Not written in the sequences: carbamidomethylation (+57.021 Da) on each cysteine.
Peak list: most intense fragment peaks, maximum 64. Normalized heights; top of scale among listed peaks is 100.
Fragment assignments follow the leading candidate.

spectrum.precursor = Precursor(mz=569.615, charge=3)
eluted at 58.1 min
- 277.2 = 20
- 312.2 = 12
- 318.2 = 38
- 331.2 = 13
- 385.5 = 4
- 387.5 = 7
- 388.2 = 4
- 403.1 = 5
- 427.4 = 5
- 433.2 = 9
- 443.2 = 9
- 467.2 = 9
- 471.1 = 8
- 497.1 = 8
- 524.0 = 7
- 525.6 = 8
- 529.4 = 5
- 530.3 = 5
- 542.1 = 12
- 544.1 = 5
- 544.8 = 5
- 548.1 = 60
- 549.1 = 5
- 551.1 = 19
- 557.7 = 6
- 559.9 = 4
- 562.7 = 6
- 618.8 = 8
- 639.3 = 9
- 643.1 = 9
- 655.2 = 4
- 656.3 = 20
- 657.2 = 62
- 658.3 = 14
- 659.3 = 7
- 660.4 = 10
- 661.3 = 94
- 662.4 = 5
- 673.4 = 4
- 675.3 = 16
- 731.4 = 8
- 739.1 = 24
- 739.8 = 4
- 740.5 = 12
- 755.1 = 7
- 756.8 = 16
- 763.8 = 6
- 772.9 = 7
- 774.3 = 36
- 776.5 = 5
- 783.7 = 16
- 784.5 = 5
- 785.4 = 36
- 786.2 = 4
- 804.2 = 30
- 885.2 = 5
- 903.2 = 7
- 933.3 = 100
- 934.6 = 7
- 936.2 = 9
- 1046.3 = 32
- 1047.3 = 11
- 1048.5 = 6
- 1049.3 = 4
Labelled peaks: 548.1 y4, 661.3 y5, 774.3 y13++, 544.1 b5-H2O, 318.2 a3, 331.2 b6++ or y5++, 643.1 b6-H2O or y5-H2O, 1046.3 b9 or y8, 549.1 y4 13C, 662.4 y5 13C
Top hit: CKGTDVQAWIRGCR (80%)
Observed mass: 1705.823 Da

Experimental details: The sample is from Mus musculus. Conditions of this sample: strain: TtT/GF; material: cultured cells; silac mix: vehicle (light) and SB431542 TGFβ receptor I inhibitor (heavy); fraction: fraction 5. The protein sample was treated with trypsin for digestion. Mass spectrometer used: LTQ Orbitrap. Low-resolution MS/MS; allow 0.5 m/z on fragment masses.